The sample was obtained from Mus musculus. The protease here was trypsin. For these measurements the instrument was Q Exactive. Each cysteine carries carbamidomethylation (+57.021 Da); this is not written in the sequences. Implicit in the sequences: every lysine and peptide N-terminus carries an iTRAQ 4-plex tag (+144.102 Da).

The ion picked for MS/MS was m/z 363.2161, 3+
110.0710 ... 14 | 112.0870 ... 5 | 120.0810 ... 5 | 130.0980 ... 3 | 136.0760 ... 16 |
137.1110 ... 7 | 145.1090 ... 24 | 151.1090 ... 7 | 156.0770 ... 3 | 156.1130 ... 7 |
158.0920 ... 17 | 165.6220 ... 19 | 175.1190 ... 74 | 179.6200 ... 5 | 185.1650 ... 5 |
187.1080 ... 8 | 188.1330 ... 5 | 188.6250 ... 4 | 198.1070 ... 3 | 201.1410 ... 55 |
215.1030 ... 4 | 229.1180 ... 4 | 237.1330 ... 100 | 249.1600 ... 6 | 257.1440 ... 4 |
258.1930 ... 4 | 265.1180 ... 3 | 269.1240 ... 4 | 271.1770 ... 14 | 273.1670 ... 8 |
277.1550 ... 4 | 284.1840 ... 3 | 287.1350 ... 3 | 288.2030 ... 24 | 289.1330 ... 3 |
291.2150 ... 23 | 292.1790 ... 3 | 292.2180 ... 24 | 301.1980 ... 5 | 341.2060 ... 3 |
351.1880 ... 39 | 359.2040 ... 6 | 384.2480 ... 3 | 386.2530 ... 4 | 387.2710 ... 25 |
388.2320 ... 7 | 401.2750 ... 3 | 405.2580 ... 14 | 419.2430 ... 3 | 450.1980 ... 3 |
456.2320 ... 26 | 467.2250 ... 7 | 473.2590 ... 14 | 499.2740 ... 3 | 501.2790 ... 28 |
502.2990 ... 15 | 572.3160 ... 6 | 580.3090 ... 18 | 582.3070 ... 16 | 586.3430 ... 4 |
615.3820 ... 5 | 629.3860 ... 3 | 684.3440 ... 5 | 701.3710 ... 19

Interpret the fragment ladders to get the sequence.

With m/z 363.2161 and charge 3+, the precursor has a neutral mass of 1086.626 Da.

Starting from water plus a proton (19.018), the y series reads from the C-terminus:
y1 175.1190: +156.1012 = R
y2 288.2030: +113.0840 = L/I
y3 387.2710: +99.0680 = V
y4 502.2990: +115.0280 = D
y5 615.3820: +113.0830 = L/I
Intact peptide (MH+) less the final y ion: 472.25 = residues left unassigned

b ions: N-terminus first, starting mass one proton (1.007):
b? 473.2590: +472.2517 = residues left unassigned
b? 586.3430: +113.0840 = L/I
b? 701.3710: +115.0280 = D
Step from the final b ion to the whole peptide (MH+ - H2O): 368.25 = residues left unassigned

The steps fix [472.2517]LDVLR, where a mass stands for residues that they leave open. I and L are not distinguished.

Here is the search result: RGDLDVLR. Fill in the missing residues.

472.2517 = [iTRAQ4plex]-RGD (calculated 472.252)
The whole peptide comes to 1086.627 Da, against 1086.626 measured.

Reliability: 99%
Ions assigned: 175.1190: y1; 288.2030: y2; 387.2710: y3; 502.2990: y4; 615.3820: y5; 151.1090: b1++; 179.6200: b2++; 473.2590: b3; 237.1330: b3++; 586.3430: b4; 701.3710: b5; 351.1880: b5++; 158.0920: y1-NH3; 271.1770: y2-NH3; 341.2060: b2-NH3; 456.2320: b3-NH3; 684.3440: b5-NH3; 187.1080: internal DV-CO; 215.1030: internal DV; 229.1180: internal DL; 112.0870: immonium R-NH3; 145.1090: whole tag